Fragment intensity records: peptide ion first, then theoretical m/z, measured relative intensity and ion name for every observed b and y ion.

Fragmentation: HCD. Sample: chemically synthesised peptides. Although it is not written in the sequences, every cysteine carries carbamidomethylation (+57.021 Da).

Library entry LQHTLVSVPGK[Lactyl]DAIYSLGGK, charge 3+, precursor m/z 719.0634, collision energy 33
> 147.113 1161 = y1
> 204.134 920 = y2
> 242.150 673 = b2
> 261.156 3147 = y3
> 374.240 1294 = y4
> 379.209 872 = b3
> 461.272 1625 = y5
> 462.245 745 = y9^2
> 480.257 1395 = b4
> 562.303 338 = y10^2
> 593.341 1617 = b5
> 624.335 4480 = y6
> 639.340 9999 = y12^2
> 692.409 2614 = b6
> 737.419 1695 = y7
> 779.441 1857 = b7
> 808.456 2257 = y8
> 878.509 1423 = b8
> 923.483 3232 = y9
> 1123.599 1522 = y10
> 1180.621 2575 = y11
> 1277.674 4011 = y12

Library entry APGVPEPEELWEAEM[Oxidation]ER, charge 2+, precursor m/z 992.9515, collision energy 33
> 169.097 2956 = b2
> 175.119 4165 = y1
> 226.119 9999 = b3
> 325.187 6332 = b4
> 551.282 1200 = b6
> 651.277 1428 = y5
> 717.814 2108 = y11^2
> 780.319 2531 = y6
> 966.399 2544 = y7
> 1208.525 2341 = y9
> 1434.621 4790 = y11
> 1660.716 7387 = y13

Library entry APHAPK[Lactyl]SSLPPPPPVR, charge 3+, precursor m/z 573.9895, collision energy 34
> 169.097 136 = b2
> 175.119 931 = y1
> 186.124 101 = y3^2
> 234.650 1001 = y4^2
> 283.176 3933 = y5^2
> 306.156 947 = b3
> 331.703 7568 = y6^2
> 337.685 655 = b6^2
> 377.193 2070 = b4
> 380.229 7524 = y7^2
> 381.201 308 = b7^2
> 424.717 132 = b8^2
> 468.293 2741 = y4
> 529.785 142 = b10^2
> 565.346 8510 = y5
> 626.838 135 = b12^2
> 662.398 9594 = y6
> 674.362 658 = b6
> 675.364 307 = b13^2
> 759.451 9999 = y7
> 761.394 419 = b7
> 848.426 2300 = b8
> 872.535 350 = y8
> 961.510 2751 = b9

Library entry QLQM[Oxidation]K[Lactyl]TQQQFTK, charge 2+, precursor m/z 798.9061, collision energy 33
> 147.113 9999 = y1
> 242.150 3108 = b2
> 248.160 3466 = y2
> 395.229 3195 = y3
> 523.287 2036 = y4
> 779.405 2121 = y6
> 880.452 6132 = y7
> 1080.568 2201 = y8
> 1227.604 1977 = y9

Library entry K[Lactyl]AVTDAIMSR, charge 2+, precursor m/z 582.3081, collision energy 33
> 175.119 2120 = y1
> 262.151 566 = y2
> 272.160 5327 = b2
> 371.229 3557 = b3
> 393.191 1164 = y3
> 472.277 179 = b4
> 482.250 118 = y9^2
> 506.276 915 = y4
> 577.313 4055 = y5
> 587.304 377 = b5
> 658.341 274 = b6
> 692.340 2397 = y6
> 793.387 8129 = y7
> 892.456 9999 = y8
> 963.493 4541 = y9